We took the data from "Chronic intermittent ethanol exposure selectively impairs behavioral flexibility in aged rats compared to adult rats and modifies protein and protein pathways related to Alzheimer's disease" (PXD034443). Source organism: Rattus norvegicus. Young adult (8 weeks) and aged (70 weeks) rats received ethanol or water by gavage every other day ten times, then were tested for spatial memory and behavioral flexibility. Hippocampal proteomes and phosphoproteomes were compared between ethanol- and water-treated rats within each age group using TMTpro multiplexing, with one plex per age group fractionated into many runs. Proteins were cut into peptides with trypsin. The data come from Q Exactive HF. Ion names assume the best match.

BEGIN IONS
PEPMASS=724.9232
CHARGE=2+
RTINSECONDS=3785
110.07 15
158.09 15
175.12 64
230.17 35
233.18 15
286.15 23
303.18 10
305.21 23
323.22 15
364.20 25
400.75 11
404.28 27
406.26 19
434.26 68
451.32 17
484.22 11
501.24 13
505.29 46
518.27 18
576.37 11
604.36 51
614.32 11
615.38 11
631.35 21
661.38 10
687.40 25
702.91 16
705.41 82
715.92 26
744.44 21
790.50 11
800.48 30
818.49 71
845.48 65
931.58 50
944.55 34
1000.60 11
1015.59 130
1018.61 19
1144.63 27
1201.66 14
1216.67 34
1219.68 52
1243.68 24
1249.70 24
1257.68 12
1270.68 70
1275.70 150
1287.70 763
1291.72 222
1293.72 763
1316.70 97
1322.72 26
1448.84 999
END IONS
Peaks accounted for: 175.12 = y_1 +R, 303.18 = y_2 +Q, 518.27 = y_4 +SQ, 631.35 = y_5 +L, 744.44 = y_6 +I, 845.48 = y_7 +T, 944.55 = y_8 +V, 1015.59 = y_9 +A, 434.26 = b_1 +[+304.2071]-E, 505.29 = b_2 +A, 604.36 = b_3 +V, 705.41 = b_4 +T, 818.49 = b_5 +I, 931.58 = b_6 +L, 1018.61 = b_7 +S, 158.09 = y_1-NH3, 286.15 = y_2-NH3, 501.24 = y_4-NH3, 614.32 = y_5-NH3, 687.40 = b_4-H2O, 800.48 = b_5-H2O, 1000.60 = b_7-H2O, 406.26 = a_1, 576.37 = a_3, 790.50 = a_5, 715.92 = parent-H2O++, 1448.84 = parent, 305.21 = intact tag
Interpretation: [+304.2071]-EAVTILSQQR
Confidence: very high, 99%
Other possibilities: n/a
Modifications: a TMTpro tag on the N-terminus
Theoretical neutral mass: 1447.8319 Da
Error: -0.1 ppm
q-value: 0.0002
Protein: Golgi-associated PDZ and coiled-coil motif-containing protein (Gopc, A0A8I5ZTW6)
Protein positions: 352-361
Protein's organism: Rattus norvegicus